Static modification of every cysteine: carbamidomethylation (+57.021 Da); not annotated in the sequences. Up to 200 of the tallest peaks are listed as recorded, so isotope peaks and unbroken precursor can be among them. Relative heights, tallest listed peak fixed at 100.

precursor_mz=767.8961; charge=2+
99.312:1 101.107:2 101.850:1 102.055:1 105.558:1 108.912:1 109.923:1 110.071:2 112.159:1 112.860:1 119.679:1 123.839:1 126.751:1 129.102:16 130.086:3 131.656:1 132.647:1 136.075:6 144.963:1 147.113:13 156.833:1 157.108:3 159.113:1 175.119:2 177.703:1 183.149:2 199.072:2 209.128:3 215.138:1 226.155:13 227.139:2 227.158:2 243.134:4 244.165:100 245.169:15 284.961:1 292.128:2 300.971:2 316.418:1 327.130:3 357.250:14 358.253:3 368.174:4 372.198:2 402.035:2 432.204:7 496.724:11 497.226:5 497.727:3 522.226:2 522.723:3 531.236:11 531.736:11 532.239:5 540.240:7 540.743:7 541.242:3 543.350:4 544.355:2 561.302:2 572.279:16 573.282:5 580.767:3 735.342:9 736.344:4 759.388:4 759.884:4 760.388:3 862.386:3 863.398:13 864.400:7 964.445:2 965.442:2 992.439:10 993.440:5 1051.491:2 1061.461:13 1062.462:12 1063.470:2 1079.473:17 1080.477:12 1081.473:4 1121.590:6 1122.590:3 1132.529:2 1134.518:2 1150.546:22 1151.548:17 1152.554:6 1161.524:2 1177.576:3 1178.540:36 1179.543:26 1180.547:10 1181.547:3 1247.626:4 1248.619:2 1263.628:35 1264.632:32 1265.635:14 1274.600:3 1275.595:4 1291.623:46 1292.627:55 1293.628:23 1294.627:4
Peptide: RQSAEYQESVLPK (very strong, 99%)
Mods: none; Chemical formula: C66H107N19O23; Error: -0.7 ppm; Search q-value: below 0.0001; Precursor neutral mass: 1533.778 Da
Matched peaks: y1 = 147.113; y2 = 244.165; y3 = 357.250; y5 = 543.350; b3 = 372.198; b5 = 572.279; b6 = 735.342; b6 2+ = 368.174; b7 = 863.398; b7 2+ = 432.204; b8 = 992.439; b8 2+ = 496.724; b9 = 1079.473; b9 2+ = 540.240; b10 = 1178.540; b11 = 1291.623; y1-H2O = 129.102; y1-NH3 = 130.086; y2-H2O = 226.155; y2-NH3 = 227.139; b9-H2O = 1061.461; b9-H2O 2+ = 531.236; b10-NH3 = 1161.524; b10-H2O 2+ = 580.767; b11-NH3 = 1274.600; a8 = 964.445; a10 = 1150.546; a11 = 1263.628; precursor-NH3 2+ = 759.388; int YQ = 292.128; K immonium = 101.107; E immonium = 102.055; Y immonium = 136.075; y2-H2O 13C = 227.158; y2 13C = 245.169; y3 13C = 358.253; b8 2+ 13C = 497.226; b8 2+ 13C2 = 497.727; b9-H2O 2+ 13C = 531.736; b9-H2O 2+ 13C2 = 532.239; b9 2+ 13C = 540.743; b9 2+ 13C2 = 541.242; y5 13C = 544.355; b5 13C = 573.282; b6 13C = 736.344; precursor-NH3 2+ 13C = 759.884; precursor-NH3 2+ 13C2 = 760.388; b7 13C = 864.400; a8 13C = 965.442; b8 13C = 993.440; b9-H2O 13C = 1062.462; b9-H2O 13C2 = 1063.470; b9 13C = 1080.477; b9 13C2 = 1081.473; a10 13C = 1151.548; a10 13C2 = 1152.554; b10 13C = 1179.543; b10 13C2 = 1180.547; b10 13C3 = 1181.547; a11 13C = 1264.632; a11 13C2 = 1265.635; b11-NH3 13C = 1275.595; b11 13C = 1292.627; b11 13C2 = 1293.628; b11 13C3 = 1294.627

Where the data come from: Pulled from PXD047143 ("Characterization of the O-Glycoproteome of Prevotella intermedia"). Organism of origin: Prevotella intermedia ATCC 25611 = DSM 20706. enzyme=trypsin. Note that the instrument was Orbitrap Fusion Lumos.